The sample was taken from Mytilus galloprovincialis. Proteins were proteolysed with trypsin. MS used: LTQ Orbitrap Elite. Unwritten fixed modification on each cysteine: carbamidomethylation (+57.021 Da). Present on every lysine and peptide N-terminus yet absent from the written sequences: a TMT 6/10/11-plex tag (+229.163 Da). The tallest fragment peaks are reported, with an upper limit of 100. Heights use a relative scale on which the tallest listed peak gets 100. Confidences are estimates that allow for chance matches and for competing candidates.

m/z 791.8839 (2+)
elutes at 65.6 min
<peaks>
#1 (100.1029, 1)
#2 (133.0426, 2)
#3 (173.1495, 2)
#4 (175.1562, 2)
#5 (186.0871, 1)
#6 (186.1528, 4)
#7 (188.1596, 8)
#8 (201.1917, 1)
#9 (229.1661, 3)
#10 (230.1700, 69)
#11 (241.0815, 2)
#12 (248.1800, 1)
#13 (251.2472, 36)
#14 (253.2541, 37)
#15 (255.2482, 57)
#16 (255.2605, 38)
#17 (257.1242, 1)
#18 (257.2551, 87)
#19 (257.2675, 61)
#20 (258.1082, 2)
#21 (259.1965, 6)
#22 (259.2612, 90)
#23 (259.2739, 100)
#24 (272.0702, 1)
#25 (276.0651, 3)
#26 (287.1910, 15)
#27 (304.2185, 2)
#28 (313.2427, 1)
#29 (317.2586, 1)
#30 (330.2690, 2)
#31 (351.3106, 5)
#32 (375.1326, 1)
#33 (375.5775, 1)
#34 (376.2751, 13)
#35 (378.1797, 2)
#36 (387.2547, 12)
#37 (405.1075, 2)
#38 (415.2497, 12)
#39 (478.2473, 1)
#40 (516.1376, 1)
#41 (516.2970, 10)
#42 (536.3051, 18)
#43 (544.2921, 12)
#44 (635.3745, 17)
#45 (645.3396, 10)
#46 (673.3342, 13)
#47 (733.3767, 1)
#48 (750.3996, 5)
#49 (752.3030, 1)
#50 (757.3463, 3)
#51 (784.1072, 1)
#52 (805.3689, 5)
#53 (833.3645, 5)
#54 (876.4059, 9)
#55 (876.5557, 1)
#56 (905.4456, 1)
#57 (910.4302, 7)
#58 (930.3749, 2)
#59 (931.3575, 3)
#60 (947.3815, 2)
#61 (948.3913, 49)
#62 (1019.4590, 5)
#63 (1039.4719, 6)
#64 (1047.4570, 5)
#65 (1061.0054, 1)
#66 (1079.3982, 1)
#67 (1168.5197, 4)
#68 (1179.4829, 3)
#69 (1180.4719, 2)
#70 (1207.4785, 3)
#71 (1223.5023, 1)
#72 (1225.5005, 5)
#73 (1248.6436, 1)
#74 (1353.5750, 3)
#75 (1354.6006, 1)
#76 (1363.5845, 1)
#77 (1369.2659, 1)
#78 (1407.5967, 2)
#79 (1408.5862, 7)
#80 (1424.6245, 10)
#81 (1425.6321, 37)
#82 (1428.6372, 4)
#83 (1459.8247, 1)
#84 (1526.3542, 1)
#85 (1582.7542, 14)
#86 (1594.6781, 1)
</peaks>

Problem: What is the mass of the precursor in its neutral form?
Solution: 1581.753 Da, found by subtracting 1.00728 from the m/z and multiplying the difference by 2.

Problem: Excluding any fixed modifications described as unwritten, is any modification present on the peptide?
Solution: No modification to report.

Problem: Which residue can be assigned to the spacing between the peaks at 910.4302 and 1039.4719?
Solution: Gap of 129.0417 observed, consistent with residue mass 129.0426 for glutamate (E).

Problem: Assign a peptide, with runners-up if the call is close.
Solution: {"GQEECDVCK": "confident"}

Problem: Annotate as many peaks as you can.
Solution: {"376.2751": "y1+", "536.3051": "y2+", "635.3745": "y3+", "750.3996": "y4+", "910.4302": "y5+", "1039.4719": "y6+", "1168.5197": "y7+", "287.1910": "b1+", "415.2497": "b2+", "544.2921": "b3+", "673.3342": "b4+", "833.3645": "b5+", "948.3913": "b6+", "1047.4570": "b7+", "733.3767": "y4-NH3+", "930.3749": "b6-H2O+", "931.3575": "b6-NH3+", "259.1965": "a1+", "387.2547": "a2+", "516.2970": "a3+", "645.3396": "a4+", "805.3689": "a5+", "1019.4590": "a7+", "1582.7542": "precursor+", "375.1326": "internal-CDV", "405.1075": "internal-ECD", "133.0426": "immonium C(cam)", "230.1700": "cleaved tag"}

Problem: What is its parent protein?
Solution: Saposin (MGAL_10B011361, A0A8B6D0W8), residues 268 to 276.

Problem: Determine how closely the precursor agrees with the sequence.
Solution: Against the calculated m/z of 791.8839, the error is 0.0 ppm.

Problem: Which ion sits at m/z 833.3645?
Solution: The ion b5+ gives the peak at m/z 833.3645; it corresponds to the first 5 residues (GQEEC), charge 1+.